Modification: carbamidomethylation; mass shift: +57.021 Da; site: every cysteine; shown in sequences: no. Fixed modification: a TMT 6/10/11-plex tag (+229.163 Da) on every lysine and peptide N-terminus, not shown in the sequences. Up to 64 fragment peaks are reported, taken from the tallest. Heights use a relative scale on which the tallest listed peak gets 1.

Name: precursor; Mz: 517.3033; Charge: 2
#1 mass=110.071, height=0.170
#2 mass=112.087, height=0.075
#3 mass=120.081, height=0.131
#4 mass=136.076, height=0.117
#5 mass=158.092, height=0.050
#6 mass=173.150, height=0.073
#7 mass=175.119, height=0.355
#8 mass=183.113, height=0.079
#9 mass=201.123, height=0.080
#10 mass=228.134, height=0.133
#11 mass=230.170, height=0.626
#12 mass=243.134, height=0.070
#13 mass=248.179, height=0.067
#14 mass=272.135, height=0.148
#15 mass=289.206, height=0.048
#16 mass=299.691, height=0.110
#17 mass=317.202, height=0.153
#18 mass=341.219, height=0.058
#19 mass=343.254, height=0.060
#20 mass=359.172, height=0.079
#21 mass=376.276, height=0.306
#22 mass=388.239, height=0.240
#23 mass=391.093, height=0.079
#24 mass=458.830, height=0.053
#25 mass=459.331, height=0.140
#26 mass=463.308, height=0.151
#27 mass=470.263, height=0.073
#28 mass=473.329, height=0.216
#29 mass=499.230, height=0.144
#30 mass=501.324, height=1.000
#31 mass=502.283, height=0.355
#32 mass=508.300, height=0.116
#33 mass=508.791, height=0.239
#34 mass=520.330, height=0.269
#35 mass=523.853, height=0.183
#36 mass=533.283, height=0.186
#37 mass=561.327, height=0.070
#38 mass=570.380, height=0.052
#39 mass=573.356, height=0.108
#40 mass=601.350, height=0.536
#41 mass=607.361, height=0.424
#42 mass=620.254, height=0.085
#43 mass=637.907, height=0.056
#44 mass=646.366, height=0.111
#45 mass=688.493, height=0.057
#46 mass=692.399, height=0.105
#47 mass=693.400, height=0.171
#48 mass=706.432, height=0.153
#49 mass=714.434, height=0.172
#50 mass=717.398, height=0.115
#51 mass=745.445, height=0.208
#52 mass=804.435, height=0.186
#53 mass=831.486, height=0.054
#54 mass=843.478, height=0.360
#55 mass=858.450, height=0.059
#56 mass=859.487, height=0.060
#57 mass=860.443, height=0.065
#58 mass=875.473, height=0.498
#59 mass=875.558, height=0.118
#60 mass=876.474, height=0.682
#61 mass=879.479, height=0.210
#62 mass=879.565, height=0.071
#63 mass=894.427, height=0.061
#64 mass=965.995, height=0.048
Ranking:
- SALPFNR (0.95)
Precursor mass error: +0.1 ppm
Backbone bonds with an ion: 5 of 6
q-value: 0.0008
From protein: LIM domain 7 (LMO7, A0ABI7W017)
Peak labels:
y1: 175.119
y4: 533.283
y5: 646.366
y6: 717.398
b1: 317.202
b2: 388.239
b3: 501.324
b5: 745.445
b6: 859.487
y1-NH3: 158.092
y2-NH3: 272.135
a1: 289.206
a3: 473.329
a6: 831.486
precursor-H2O^2: 508.300
precursor-NH3^2: 508.791
internal PFN: 359.172
imm(R-NH3): 112.087
imm(F): 120.081
intact tag: 230.170

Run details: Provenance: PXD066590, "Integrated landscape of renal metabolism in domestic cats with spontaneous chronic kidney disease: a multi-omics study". Organism of origin: Felis catus. Conditions of this sample: material: kidney medulla. The digestion used trypsin. Spectrometer: Orbitrap Fusion Lumos.